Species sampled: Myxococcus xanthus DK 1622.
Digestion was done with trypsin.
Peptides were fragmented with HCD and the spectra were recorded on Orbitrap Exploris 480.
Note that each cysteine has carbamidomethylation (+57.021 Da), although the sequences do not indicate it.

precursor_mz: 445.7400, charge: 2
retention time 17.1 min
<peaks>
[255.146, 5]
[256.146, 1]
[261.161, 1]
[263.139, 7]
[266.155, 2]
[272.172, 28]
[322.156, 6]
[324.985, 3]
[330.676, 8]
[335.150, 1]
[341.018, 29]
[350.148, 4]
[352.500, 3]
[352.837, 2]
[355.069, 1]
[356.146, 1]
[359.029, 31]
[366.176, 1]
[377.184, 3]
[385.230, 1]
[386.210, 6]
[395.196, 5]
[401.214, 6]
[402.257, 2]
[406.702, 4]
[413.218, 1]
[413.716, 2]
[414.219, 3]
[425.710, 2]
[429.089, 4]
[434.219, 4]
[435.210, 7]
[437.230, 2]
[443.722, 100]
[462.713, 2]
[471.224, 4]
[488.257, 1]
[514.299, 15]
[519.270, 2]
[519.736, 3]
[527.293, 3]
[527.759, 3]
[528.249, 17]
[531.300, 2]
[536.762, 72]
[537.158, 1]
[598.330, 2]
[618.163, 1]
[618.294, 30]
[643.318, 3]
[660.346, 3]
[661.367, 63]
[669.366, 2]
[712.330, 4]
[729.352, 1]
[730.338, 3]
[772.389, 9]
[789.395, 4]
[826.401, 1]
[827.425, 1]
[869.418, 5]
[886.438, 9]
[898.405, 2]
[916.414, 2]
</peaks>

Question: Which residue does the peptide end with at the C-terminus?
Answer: R, that is, arginine.

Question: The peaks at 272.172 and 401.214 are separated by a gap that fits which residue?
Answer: Gap 129.042: glutamate (E), residue mass 129.043.

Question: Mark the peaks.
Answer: y5 (661.37) | y2 (272.17) | y4 (514.30) | y3 (401.21) | y6-H2O(2+) (386.21) | y2-NH3 (255.15) | b3 (377.18) | precursor-NH3(2+) (437.23)

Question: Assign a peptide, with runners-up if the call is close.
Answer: {"TQFLEPR": "very likely"}

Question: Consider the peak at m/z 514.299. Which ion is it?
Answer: At m/z 514.299 the ion is y4, which denotes the last 4 residues (LEPR), charge 1+.

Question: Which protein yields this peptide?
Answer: Pyruvate carboxylase (pyc, Q1D5L2), residues 498 to 504.